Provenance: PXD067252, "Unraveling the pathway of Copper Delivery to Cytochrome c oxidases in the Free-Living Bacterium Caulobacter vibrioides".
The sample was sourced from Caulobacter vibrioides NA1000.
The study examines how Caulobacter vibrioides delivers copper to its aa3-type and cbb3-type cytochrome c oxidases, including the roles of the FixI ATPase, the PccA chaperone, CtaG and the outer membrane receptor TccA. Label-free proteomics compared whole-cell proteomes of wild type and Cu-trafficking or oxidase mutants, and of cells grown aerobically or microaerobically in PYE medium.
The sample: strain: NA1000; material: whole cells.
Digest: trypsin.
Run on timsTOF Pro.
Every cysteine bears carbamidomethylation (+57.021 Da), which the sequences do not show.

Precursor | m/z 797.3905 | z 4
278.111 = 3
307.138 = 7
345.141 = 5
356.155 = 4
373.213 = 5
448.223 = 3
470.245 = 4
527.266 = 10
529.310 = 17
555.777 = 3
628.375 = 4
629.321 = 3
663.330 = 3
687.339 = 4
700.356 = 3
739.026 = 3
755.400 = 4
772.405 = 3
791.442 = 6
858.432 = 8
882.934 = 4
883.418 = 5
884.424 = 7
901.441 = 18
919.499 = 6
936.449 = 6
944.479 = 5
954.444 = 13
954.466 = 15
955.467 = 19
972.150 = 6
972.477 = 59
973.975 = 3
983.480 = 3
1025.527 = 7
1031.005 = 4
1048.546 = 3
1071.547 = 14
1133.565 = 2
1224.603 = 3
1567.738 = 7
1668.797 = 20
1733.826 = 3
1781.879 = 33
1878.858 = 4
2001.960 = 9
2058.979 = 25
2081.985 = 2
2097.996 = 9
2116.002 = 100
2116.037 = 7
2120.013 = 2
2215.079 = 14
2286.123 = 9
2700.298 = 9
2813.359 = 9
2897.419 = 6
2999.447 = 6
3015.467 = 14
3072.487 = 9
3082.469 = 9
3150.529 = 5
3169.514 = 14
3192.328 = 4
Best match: NGTTLREEAVGGGYLTNEEFEQYVRPEK
Estimated probability: 99%
Mass error: +2.0 ppm
Intensity explained: 77%
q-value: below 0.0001
Taxon: Caulobacter vibrioides
Measured neutral mass: 3185.533 Da
Stretches of unproven order: R6-E7, G13-Y14, E18-F20, P26-K28
Explained peaks:
* 373.21 = y3+
* 529.31 = y4+
* 628.38 = y5+
* 791.44 = y6+
* 919.50 = y7+
* 1048.55 = y8+
* 1567.74 = y12+
* 1668.80 = y13+
* 1781.88 = y14+
* 2001.96 = y16+
* 2058.98 = y17+
* 2116.00 = y18+
* 2215.08 = y19+
* 739.03 = y19+++
* 2286.12 = y20+
* 2700.30 = y23+
* 2813.36 = y24+
* 972.15 = y25+++
* 3015.47 = y26+
* 3072.49 = y27+
* 772.41 = b7+
* 901.44 = b8+
* 972.48 = b9+
* 1071.55 = b10+
* 1733.83 = b17+
* 882.93 = y14-NH3++
* 2098.00 = y18-H2O+
* 2897.42 = y25-NH3+
* 356.16 = b4-H2O+
* 883.42 = b8-H2O+
* 884.42 = b8-NH3+
* 954.47 = b9-H2O+
* 527.27 = b10-H2O++
* 555.78 = b11-H2O++
* 1224.60 = b13-H2O+
* 858.43 = b17-H2O++
* 944.48 = a9+
* 345.14 = TNE internal